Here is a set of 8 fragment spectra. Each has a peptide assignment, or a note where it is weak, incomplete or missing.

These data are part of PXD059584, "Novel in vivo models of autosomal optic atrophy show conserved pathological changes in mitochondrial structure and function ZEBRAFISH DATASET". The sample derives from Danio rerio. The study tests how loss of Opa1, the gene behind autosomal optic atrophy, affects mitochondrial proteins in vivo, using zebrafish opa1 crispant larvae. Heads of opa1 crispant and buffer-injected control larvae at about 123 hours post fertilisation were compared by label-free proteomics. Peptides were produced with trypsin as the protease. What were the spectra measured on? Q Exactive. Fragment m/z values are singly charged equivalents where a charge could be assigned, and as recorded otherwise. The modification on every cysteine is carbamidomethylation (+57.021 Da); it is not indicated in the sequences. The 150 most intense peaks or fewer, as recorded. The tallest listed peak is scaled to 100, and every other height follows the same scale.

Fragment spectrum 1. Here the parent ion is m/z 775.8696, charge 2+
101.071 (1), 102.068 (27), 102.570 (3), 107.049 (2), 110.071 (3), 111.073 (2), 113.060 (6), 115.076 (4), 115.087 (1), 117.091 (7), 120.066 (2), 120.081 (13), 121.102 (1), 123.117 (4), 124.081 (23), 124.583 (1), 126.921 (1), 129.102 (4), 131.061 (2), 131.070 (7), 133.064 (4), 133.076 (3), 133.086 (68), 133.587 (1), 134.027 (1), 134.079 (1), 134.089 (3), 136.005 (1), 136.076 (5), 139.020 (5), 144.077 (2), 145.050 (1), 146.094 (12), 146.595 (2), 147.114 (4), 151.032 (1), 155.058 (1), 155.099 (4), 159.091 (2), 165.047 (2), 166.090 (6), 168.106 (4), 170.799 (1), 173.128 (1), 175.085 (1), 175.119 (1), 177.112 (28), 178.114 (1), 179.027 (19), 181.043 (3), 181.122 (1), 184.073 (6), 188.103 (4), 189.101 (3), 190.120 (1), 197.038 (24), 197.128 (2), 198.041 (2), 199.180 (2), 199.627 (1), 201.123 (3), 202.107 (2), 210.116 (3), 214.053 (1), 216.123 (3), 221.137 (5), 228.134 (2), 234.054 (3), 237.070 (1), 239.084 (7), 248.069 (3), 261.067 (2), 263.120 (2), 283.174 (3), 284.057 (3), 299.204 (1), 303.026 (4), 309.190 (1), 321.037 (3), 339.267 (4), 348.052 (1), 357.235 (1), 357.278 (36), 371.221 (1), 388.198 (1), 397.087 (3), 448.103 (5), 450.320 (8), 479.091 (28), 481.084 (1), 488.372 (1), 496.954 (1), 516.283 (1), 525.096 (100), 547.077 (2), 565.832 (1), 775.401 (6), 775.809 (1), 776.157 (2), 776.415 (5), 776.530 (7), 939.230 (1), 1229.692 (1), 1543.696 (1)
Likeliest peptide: none found

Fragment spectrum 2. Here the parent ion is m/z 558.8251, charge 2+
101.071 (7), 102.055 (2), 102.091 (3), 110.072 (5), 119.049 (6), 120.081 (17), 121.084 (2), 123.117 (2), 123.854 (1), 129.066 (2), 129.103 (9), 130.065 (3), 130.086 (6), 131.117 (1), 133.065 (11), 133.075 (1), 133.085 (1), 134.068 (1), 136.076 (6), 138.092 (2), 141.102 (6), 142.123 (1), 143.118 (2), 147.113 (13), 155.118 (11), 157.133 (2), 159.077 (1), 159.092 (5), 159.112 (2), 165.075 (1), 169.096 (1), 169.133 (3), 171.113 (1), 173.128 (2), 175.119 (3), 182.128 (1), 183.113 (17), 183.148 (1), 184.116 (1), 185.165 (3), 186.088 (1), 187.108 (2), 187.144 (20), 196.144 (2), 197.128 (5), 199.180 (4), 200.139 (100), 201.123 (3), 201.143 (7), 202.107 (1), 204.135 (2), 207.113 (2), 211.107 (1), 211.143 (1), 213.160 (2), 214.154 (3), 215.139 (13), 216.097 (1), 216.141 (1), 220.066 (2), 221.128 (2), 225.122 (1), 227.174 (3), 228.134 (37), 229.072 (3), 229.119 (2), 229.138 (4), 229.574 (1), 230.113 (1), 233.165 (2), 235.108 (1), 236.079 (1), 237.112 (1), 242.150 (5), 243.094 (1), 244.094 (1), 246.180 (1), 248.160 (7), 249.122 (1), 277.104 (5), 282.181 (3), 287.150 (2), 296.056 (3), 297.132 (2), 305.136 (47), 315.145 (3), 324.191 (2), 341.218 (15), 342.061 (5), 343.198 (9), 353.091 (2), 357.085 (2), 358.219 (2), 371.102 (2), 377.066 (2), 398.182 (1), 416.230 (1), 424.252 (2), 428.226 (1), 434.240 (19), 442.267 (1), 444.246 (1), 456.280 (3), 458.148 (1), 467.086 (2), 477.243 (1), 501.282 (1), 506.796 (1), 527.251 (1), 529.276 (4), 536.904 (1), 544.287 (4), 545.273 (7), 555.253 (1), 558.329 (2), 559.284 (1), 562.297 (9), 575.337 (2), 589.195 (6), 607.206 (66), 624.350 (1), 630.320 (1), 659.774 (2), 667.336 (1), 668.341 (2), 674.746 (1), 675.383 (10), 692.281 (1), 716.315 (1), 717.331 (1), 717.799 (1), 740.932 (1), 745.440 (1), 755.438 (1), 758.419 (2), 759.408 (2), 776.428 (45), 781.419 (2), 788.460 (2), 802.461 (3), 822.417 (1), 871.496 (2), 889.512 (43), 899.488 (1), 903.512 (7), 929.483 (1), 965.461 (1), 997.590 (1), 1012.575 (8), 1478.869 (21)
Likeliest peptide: no reliable match

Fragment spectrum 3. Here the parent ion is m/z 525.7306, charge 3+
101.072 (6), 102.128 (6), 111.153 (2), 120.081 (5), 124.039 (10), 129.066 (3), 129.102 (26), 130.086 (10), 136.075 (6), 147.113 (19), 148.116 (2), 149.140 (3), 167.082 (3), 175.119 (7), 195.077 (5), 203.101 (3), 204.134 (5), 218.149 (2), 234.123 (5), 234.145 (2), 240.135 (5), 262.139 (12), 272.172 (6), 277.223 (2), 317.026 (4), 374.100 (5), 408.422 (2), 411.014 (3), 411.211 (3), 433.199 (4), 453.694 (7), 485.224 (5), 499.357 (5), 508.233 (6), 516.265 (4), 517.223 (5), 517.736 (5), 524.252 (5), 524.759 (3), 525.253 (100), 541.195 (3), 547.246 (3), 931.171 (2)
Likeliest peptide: unknown

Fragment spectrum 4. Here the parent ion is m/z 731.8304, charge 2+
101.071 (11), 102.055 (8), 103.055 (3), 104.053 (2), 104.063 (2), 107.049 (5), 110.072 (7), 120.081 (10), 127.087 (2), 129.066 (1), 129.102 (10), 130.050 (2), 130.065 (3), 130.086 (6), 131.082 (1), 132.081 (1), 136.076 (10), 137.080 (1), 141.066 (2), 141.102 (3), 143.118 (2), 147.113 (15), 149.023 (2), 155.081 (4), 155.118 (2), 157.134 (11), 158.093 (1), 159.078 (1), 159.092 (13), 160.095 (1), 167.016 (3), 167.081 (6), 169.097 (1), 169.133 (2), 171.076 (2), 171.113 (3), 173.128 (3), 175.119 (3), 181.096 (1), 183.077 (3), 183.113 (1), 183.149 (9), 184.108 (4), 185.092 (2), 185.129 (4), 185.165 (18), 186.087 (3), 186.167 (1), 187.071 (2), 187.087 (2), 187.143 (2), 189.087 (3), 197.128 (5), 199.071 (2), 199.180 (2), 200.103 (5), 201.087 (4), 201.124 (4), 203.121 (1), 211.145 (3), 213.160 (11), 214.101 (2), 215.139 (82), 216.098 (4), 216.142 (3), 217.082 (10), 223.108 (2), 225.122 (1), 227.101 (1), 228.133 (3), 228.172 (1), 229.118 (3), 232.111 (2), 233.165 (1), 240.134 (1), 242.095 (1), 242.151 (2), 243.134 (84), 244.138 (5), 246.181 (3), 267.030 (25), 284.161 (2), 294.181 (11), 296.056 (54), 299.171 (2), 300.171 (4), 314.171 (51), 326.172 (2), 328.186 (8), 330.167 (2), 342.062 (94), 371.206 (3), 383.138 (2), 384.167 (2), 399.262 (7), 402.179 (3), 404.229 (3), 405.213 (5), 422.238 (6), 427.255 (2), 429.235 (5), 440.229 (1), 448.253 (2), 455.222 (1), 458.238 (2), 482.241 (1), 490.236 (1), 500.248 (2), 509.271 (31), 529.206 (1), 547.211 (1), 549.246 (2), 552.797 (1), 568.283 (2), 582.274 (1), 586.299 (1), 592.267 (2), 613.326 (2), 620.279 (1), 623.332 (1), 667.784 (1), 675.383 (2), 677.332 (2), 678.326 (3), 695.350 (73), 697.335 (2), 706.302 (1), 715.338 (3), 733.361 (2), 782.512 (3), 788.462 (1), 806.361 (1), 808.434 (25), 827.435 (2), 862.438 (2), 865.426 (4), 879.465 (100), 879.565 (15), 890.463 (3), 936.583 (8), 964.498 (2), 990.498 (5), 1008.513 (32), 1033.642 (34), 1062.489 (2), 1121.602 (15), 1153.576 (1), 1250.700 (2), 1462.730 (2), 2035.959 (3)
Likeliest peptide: unassigned

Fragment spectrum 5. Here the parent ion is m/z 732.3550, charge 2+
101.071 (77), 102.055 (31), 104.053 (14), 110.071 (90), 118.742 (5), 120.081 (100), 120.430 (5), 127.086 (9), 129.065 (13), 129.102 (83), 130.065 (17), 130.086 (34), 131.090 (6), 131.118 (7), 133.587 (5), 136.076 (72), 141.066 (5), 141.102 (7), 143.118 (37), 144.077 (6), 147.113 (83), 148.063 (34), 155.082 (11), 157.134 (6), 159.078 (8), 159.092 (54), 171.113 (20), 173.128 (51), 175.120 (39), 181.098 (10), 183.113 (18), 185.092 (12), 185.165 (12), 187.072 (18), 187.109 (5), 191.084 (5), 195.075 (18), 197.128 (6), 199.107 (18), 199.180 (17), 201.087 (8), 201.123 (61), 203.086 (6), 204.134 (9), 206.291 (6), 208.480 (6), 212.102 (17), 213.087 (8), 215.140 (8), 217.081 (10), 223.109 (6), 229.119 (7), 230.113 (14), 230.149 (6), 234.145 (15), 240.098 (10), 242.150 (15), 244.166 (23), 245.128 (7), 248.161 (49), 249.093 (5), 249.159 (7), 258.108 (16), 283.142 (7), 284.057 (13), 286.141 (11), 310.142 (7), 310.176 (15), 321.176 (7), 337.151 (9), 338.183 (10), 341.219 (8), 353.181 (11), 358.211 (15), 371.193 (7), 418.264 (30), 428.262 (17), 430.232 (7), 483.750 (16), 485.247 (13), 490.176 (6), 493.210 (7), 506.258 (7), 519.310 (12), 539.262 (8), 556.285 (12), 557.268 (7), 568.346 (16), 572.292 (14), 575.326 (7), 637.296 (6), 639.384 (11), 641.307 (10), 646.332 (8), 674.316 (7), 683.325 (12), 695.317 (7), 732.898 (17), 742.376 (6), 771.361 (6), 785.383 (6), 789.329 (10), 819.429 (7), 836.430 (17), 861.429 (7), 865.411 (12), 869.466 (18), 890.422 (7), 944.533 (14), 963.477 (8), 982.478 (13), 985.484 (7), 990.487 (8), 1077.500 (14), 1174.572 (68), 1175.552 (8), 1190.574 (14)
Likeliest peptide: no peptide assigned

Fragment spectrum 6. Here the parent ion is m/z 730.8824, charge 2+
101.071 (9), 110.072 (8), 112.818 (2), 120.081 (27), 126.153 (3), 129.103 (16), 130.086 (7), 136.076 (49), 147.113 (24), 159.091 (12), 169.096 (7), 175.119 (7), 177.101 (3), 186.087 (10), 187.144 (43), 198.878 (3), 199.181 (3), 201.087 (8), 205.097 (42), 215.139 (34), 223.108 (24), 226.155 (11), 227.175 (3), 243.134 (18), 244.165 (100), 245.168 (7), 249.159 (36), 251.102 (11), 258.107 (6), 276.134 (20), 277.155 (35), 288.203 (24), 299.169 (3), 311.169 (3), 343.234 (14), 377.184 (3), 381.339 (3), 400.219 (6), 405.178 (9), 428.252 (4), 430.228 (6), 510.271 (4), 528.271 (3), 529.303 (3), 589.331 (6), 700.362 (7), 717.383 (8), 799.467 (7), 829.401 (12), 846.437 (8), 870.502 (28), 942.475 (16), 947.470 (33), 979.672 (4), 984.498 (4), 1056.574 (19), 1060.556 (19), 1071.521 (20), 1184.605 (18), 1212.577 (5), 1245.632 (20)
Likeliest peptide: YLLEIENGVGEPK
Posterior probability: 0.98
Annotation: 129.103 y1-H2O, 130.086 y1-NH3, 136.076 immonium Y, 147.113 y1, 226.155 y2-H2O, 244.165 y2, 245.168 y2 iso1, 249.159 a2, 277.155 b2, 430.228 y4, 529.303 y5, 700.362 y7, 829.401 y8, 942.475 y9, 1071.521 y10, 1184.605 y11

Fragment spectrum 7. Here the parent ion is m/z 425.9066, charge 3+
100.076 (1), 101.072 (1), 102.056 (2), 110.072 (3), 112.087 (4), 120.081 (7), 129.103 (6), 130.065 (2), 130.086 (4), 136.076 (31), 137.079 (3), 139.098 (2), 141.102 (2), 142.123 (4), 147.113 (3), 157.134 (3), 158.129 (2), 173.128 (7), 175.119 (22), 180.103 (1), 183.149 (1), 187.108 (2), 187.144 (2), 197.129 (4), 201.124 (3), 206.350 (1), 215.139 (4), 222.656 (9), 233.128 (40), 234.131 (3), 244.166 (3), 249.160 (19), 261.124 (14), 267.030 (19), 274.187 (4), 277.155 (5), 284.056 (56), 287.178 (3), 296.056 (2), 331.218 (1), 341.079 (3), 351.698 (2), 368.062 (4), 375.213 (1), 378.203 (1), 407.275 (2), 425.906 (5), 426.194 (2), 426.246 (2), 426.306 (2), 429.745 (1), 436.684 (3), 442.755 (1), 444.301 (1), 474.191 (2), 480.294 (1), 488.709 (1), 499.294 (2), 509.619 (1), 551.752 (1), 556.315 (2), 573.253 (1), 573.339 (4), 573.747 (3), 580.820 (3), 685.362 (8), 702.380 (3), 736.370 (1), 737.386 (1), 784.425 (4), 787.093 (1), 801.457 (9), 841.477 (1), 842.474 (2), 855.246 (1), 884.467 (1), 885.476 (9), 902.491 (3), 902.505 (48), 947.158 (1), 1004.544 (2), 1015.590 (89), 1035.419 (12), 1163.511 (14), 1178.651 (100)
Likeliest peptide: unidentified

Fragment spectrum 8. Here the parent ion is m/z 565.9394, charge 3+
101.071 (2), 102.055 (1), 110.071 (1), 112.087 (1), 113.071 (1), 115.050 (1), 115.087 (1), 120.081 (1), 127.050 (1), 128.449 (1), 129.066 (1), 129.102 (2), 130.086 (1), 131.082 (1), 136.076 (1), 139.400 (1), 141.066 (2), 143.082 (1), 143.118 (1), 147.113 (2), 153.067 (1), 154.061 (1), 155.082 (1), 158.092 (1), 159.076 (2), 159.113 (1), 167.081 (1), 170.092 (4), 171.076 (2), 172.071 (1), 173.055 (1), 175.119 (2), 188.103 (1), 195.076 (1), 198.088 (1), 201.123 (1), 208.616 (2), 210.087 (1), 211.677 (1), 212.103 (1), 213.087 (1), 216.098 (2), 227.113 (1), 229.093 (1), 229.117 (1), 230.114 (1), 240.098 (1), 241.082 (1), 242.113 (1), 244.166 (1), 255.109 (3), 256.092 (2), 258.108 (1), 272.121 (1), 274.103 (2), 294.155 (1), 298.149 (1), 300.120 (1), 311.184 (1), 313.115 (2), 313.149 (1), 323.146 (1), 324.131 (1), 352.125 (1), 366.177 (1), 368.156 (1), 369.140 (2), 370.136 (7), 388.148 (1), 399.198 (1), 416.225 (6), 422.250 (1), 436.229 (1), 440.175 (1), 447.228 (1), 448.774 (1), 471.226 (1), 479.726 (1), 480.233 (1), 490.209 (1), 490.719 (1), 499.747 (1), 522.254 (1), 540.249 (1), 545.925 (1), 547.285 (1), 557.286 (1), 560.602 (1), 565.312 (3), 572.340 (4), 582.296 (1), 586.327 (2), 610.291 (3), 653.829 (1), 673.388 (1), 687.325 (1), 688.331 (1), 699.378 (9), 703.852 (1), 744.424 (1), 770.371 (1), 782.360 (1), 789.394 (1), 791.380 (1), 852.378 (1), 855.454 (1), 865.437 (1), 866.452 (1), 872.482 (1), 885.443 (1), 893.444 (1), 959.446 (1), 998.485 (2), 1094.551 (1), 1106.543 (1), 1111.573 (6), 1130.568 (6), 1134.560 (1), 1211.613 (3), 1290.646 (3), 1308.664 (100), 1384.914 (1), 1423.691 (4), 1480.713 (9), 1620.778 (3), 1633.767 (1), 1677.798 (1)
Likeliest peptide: unidentified